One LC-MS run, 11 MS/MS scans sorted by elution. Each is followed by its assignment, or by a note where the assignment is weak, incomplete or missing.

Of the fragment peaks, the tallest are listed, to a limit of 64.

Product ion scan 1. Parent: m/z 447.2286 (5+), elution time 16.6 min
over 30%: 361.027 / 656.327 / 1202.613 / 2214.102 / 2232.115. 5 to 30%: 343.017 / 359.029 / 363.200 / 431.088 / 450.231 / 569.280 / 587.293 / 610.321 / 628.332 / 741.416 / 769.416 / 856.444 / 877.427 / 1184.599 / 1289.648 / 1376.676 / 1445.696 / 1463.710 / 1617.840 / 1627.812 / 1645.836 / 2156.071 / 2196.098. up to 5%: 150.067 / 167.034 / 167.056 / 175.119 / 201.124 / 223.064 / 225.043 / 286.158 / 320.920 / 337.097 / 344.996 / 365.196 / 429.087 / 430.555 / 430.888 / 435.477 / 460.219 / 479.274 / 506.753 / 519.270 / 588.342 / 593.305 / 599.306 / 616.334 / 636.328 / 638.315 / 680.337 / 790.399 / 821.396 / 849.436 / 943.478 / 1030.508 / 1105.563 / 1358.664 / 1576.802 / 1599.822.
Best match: GSFR[Methyl]GHLSSSPQRPHHSSTR
Certainty: 85%
Also possible: another sequence or form (confidence 15%)
Mass error: +0.4 ppm
Protein: Myelin basic protein (mbpa, A0A6P6RKG4)
Labelled peaks:
2232.115 parent
656.327 b6
1202.613 y10
1463.710 y13
628.332 a6
450.231 y4
1445.696 y13-H2O
1376.676 y12
1645.836 b15
587.293 y5
1617.840 a15
741.416 a7
1184.599 y10-H2O
769.416 b7
1289.648 y11
569.280 y5-H2O
363.200 y3
856.444 b8
877.427 y16-NH3++
1627.812 b15-H2O
479.274 int PQRP
175.119 y1
1358.664 y12-H2O
1030.508 b10
1576.802 y14
616.334 int PQRPH
1105.563 y9
943.478 b9
638.315 b6-H2O
506.753 b10-H2O++
519.270 b5
636.328 y11-H2O++
821.396 y7
201.124 int LS
430.555 y11+++
680.337 y12-NH3++
593.305 y10-NH3++

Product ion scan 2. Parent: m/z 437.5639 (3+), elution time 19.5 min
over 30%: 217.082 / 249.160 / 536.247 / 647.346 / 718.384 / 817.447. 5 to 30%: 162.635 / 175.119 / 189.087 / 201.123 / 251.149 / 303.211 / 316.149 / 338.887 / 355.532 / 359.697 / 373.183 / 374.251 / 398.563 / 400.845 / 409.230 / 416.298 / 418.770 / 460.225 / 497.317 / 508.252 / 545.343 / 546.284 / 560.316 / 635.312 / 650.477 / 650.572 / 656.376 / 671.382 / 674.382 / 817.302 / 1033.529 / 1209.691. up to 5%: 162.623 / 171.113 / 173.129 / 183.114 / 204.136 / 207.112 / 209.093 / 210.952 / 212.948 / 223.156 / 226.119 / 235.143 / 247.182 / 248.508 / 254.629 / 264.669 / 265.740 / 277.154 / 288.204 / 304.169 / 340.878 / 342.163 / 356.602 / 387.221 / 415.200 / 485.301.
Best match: YLSEVASGEAKR as its M+1 isotope
Certainty: 99%
Also possible: nothing close
Labelled peaks:
718.384 y7
647.346 y6
249.160 a2
817.447 y8
217.082 int SE
560.316 y5
175.119 y1
189.087 int SE-CO
1033.529 y10
409.230 y8++
316.149 int SEV
374.251 y3
359.697 y7++
201.123 int LS
303.211 y2
277.154 b2
171.113 int VA
173.129 int LS-CO
183.114 int LS-H2O

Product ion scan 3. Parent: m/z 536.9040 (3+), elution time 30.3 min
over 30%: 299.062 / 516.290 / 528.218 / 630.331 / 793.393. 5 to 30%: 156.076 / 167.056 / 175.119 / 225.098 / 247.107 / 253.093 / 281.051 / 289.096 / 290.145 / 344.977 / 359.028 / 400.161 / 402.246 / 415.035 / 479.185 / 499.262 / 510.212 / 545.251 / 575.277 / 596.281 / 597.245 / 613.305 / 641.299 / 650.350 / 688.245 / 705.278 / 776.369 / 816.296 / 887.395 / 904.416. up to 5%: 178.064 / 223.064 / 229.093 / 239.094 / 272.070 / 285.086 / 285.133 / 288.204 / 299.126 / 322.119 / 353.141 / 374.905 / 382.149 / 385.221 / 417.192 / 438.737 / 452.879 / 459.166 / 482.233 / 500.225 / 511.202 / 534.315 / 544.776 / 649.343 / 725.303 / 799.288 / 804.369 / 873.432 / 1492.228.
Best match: N[Deamidated]HFQC[Carbamidomethyl]QYNNNIR
Certainty: 98%
Also possible: nothing close
Mass error: +0.2 ppm
Protein: E1 ubiquitin-activating enzyme (E1, Q9I943)
Labelled peaks:
630.331 y5
793.393 y6
528.218 b4
516.290 y4
776.369 y6-NH3
688.245 b5
613.305 y5-NH3
225.098 a2
175.119 y1
400.161 b3
253.093 b2
510.212 b4-H2O
402.246 y3
904.416 y7-NH3
289.096 int QC[Carbamidomethyl]
499.262 y4-NH3
382.149 b3-H2O
288.204 y2
500.225 a4
799.288 b6-NH3
229.093 int NN
385.221 y3-NH3
285.133 int HF

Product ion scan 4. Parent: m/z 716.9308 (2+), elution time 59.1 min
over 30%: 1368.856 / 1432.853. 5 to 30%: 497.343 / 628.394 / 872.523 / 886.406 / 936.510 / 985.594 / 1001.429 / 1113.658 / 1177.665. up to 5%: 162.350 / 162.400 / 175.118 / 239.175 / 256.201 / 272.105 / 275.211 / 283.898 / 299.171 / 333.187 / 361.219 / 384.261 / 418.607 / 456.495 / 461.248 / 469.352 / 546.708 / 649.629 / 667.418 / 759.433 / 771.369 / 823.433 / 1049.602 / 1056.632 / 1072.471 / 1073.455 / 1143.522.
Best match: LK[Methyl]GAILTTM[Oxidation]LVSR
Certainty: 40%
Also possible: another sequence or form (confidence 60%)
Labelled peaks:
1432.853 parent
1113.658 y11-CH4SO
1177.665 y11
872.523 y8-CH4SO
936.510 y8
497.343 b5
823.433 y7
759.433 y7-CH4SO
1049.602 y9
384.261 b4
256.201 b2
175.118 y1
469.352 a5
239.175 b2-NH3
361.219 y3

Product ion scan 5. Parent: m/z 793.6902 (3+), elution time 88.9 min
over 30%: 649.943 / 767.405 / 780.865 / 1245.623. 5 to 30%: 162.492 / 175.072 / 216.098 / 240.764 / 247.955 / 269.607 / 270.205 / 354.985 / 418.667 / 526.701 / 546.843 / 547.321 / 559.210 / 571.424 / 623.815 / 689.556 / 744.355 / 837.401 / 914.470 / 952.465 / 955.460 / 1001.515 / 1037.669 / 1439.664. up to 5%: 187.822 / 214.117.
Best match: DSC[Carbamidomethyl]NTQLGEEPFSFGYGGTGKK
Certainty: 90%
Also possible: nothing close
Mass error: +0.1 ppm
Labelled peaks:
1245.623 y12
780.865 y15++
767.405 y8
1001.515 y10
837.401 y16++
914.470 y9
547.321 y6
175.072 a2
216.098 int NT

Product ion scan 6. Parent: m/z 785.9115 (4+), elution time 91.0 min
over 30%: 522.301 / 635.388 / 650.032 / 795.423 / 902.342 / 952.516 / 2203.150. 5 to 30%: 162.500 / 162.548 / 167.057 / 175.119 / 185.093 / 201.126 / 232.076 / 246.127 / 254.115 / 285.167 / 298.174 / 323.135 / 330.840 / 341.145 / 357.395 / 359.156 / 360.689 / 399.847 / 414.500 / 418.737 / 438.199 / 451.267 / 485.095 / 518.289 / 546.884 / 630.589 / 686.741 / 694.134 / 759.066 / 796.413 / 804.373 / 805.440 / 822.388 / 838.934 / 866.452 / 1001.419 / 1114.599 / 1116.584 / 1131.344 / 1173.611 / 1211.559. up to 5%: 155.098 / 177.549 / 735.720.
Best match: N[Deamidated]SKPVHTTILNPHVHLIGEDAAC[Carbamidomethyl]IAYIR
Certainty: 55%
Also possible: NSKPVHTTILN[Deamidated]PHVHLIGEDAAC[Carbamidomethyl]IAYIR (confidence 25%); another sequence or form (confidence 20%)
Labelled peaks for the first candidate:
522.301 y4
795.423 y6
635.388 y5
1173.611 b22++
759.066 b21+++
451.267 y3
175.119 y1

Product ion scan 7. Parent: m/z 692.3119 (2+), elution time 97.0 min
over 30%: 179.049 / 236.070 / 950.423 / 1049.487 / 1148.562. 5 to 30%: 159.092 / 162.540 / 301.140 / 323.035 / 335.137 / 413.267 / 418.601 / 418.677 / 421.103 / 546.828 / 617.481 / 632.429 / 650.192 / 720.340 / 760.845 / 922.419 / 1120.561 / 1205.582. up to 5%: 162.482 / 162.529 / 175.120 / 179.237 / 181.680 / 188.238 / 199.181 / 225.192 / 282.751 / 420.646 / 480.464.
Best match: DGRDYITEVVGC[Carbamidomethyl]
Certainty: 85%
Also possible: another sequence or form (confidence 15%)
Mass error: -3.2 ppm
Labelled peaks:
950.423 b8
1049.487 b9
236.070 y2
179.049 y1
1148.562 b10
1120.561 a10
335.137 y3
1205.582 b11

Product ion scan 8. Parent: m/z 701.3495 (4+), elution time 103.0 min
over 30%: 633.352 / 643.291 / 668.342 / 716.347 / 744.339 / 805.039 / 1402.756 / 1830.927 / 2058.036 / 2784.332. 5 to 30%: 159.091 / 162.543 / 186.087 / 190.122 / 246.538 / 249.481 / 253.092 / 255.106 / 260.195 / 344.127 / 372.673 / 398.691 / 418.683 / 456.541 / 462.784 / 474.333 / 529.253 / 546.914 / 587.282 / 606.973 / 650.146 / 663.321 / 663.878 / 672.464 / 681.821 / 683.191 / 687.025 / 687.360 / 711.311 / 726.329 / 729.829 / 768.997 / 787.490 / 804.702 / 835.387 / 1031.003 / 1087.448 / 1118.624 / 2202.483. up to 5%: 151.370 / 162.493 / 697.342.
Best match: none found

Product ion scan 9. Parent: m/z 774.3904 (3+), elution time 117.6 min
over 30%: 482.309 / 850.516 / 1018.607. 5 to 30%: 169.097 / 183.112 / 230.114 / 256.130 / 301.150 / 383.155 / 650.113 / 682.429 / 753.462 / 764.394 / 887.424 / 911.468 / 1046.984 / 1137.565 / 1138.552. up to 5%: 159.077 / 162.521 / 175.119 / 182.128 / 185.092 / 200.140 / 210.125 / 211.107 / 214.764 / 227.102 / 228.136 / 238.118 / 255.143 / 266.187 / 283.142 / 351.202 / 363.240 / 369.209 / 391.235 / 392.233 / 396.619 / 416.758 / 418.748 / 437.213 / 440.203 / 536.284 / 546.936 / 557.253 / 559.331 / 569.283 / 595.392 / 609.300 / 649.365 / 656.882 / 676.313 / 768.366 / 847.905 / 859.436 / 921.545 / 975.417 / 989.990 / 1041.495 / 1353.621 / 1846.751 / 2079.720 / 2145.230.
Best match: QVN[Deamidated]GINPDKDTPEFDLVFDR as its M+1 isotope
Certainty: 85%
Also possible: another sequence or form (confidence 15%)
Labelled peaks:
1137.565 y9
1046.984 y18++
911.468 y7
764.394 y6
383.155 b4-NH3
768.366 parent-NH3+++
649.365 y5
1353.621 y11
437.213 y3
175.119 y1
200.140 a2
609.300 b6-H2O
536.284 y4
569.283 y9++
211.107 b2-NH3
210.125 b2-H2O
228.136 b2

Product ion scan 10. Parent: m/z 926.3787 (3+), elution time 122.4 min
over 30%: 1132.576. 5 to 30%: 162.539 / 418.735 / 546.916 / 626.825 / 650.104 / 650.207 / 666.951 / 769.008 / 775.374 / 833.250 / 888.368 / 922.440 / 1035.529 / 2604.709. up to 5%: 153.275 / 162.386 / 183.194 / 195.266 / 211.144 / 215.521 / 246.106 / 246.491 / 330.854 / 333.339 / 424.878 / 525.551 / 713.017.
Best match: DPYHS[Phospho]DEEYYEHPLFSPEWTR
Certainty: 30%
Also possible: DPY[Phospho]HSDEEYYEHPLFSPEWTR (confidence 10%); DPYHSDEEY[Phospho]YEHPLFSPEWTR (confidence 10%); DPYHSDEEYY[Phospho]EHPLFSPEWTR (confidence 10%); another sequence or form (confidence 40%)
Labelled peaks for the first candidate:
1132.576 y9
922.440 y7
775.374 y6
1035.529 y8
211.144 int PL

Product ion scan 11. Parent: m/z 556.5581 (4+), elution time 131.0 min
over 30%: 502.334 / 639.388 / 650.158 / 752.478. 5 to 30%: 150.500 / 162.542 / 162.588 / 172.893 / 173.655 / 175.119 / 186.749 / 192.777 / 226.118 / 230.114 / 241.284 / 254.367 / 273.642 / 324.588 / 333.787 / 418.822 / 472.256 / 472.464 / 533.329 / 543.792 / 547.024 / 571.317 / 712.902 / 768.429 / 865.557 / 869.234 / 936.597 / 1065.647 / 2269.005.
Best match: NKTQVTQSN[Deamidated]GVEALIHTILR
Certainty: 85%
Also possible: another sequence or form (confidence 15%)
Mass error: +0.6 ppm
Protein: Junction plakoglobin-like (LOC113110767, A0A6P6QBE9)
Labelled peaks:
639.388 y5
752.478 y6
502.334 y4
1065.647 y9
865.557 y7
533.329 y9++
936.597 y8
472.256 b4
230.114 int TQ
571.317 b5
175.119 y1
226.118 b2-NH3

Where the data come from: Sample organism: Carassius carassius. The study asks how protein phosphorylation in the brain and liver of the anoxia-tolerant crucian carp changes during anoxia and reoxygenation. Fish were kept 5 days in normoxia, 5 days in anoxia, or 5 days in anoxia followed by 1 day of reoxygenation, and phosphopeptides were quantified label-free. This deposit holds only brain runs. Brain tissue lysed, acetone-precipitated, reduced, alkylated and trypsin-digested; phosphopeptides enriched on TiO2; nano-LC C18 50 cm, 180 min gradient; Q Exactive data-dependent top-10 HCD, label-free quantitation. Enzymatic digestion was performed using trypsin. Analysis was carried out on Q Exactive.